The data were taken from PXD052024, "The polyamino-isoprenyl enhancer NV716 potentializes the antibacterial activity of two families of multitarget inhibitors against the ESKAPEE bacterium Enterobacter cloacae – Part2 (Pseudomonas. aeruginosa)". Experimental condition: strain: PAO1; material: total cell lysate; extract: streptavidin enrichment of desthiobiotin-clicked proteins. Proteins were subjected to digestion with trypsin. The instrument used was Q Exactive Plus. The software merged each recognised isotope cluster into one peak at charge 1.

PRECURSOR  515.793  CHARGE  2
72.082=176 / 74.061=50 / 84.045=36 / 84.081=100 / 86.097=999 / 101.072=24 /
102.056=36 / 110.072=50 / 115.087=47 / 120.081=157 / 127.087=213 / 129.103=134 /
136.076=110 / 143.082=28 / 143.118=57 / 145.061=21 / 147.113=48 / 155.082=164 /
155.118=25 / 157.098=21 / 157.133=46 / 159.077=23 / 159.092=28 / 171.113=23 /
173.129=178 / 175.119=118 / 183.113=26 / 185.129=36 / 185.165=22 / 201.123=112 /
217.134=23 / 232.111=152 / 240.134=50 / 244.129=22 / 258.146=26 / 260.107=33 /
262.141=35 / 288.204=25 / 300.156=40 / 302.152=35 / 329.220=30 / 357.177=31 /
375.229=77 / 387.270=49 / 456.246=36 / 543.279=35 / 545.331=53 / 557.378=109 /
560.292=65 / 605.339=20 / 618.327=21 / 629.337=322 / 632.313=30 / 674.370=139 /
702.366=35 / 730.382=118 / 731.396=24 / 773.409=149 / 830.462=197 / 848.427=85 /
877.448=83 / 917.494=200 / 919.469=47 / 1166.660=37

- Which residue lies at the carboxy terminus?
  That is lysine (K).

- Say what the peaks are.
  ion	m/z
Imm-L/I	86.097
y9	917.494
y8	830.462
a2	173.129
Imm-V	72.082
y6	674.370
y1-18	129.103
b2	201.123
Imm-K-17	84.081
y3	375.229
int(AV-28)	143.118
y5	545.331
b3-18	240.134
y1	147.113
int(VEA)	300.156
Imm-E	102.056
Imm-E-18	84.045
y2	262.141
int(GVEA)	357.177
b3	258.146
b2-18	183.113
int(AV)	171.113
y2-18	244.129
int(SG)	145.061
int(GV)	157.098

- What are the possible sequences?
  LSGVEAVIDK
Match confidence: almost certain, 99%

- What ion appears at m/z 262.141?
  You are looking at y2 at m/z 262.141, which corresponds to the last 2 residues (DK), charge 1+.

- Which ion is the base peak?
  m/z 86.097 is assigned as Imm-L/I, that is, the immonium ion of leucine or isoleucine.

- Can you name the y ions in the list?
  y1, y2, y3, y5, y6, y8 and y9.